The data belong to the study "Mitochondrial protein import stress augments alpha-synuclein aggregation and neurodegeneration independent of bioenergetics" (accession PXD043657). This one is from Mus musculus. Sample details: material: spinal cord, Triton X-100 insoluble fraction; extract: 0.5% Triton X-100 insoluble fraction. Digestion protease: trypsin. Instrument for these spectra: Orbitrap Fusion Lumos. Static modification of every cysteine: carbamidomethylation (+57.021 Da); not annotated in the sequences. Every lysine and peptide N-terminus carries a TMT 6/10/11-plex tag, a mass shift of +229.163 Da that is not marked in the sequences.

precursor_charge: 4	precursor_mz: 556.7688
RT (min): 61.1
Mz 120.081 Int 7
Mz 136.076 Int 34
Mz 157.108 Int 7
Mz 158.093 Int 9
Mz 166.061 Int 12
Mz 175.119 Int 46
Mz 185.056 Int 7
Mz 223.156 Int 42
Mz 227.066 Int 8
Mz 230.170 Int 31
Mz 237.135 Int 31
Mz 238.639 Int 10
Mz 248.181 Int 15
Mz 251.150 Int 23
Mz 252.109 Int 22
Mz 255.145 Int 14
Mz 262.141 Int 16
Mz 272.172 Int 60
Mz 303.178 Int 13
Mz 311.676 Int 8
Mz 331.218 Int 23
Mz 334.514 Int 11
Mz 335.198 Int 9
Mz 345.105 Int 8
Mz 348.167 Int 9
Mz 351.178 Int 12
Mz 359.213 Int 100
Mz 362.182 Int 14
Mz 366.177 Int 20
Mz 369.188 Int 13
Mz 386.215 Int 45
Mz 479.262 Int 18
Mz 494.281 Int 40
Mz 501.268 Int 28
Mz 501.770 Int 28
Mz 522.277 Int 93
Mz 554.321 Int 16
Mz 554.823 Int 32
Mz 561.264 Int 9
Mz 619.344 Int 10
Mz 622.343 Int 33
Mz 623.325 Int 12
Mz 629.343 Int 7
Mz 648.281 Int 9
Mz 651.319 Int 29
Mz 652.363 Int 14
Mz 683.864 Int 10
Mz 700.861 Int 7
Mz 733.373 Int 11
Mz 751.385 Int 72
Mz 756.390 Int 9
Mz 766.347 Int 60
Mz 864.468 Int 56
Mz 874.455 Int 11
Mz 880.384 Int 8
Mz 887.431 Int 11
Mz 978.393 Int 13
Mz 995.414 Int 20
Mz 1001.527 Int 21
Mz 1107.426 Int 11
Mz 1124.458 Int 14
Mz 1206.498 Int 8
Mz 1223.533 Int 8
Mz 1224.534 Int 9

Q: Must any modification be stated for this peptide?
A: No, none to report.

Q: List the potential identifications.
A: EYEDNDEVHIEVHNPR [0.99]

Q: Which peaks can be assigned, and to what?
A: {"y1 +R": 175.119, "y2 +P": 272.172, "y3 +N": 386.215, "y4(2+) +H": 262.141, "y5 +V": 622.343, "y5(2+)": 311.676, "y6 +E": 751.385, "y7 +I": 864.468, "y8 +H": 1001.527, "y8(2+)": 501.268, "y8(3+)": 334.514, "b1 +E": 359.213, "b2 +Y": 522.277, "b3 +E": 651.319, "b4 +D": 766.347, "b5 +N": 880.384, "b6 +D": 995.414, "b7 +E": 1124.458, "b8 +V": 1223.533, "y1-H2O": 157.108, "y1-NH3": 158.093, "y2-NH3": 255.145, "y3-NH3": 369.188, "y6-H2O": 733.373, "b6-NH3": 978.393, "b7-NH3": 1107.426, "b8-NH3": 1206.498, "a1": 331.218, "a2": 494.281, "a3": 623.325, "int. HI-CO": 223.156, "int. VH": 237.135, "int. HI": 251.150, "int. HN": 252.109, "int. DND": 345.105, "int. EVH-H2O": 348.167, "int. VHN": 351.178, "int. EVH": 366.177, "int. EVHI": 479.262, "immonium Y": 136.076, "intact tag": 230.170, "y8(2+) 13C": 501.770, "b8 13C": 1224.534}